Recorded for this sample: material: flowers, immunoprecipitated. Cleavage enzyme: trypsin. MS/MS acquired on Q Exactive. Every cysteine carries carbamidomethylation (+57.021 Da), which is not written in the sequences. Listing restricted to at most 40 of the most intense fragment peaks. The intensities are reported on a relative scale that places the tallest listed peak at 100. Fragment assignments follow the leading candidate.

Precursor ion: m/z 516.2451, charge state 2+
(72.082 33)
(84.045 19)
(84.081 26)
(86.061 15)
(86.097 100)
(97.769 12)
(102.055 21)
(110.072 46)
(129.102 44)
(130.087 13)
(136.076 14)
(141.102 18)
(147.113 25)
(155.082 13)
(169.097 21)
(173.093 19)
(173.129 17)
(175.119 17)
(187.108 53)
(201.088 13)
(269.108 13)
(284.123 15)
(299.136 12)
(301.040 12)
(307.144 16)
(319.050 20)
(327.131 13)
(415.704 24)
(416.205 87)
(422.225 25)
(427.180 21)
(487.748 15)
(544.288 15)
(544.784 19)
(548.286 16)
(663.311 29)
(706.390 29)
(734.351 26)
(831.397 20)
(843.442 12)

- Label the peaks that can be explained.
  86.097: L/I immonium; 416.205: y(7)^2+; 129.102: y(1)-18; 663.311: y(5); 734.351: y(6); 84.081: K-17 immonium; 147.113: y(1); 102.055: a(1); 831.397: y(7); 84.045: E-18 immonium; 173.093: a(2); 307.144: y(2); 548.286: y(4); 284.123: internal-PAD; 201.088: b(2); 130.087: y(1)-17

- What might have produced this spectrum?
  EAPADLQCK (0.99)

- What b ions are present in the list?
  b2.

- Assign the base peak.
  m/z 86.097 = L/I immonium; the immonium ion of leucine or isoleucine.

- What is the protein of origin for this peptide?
  Vesicle-associated protein 1-2 (PVA12, Q9SHC8), residues 75 to 83.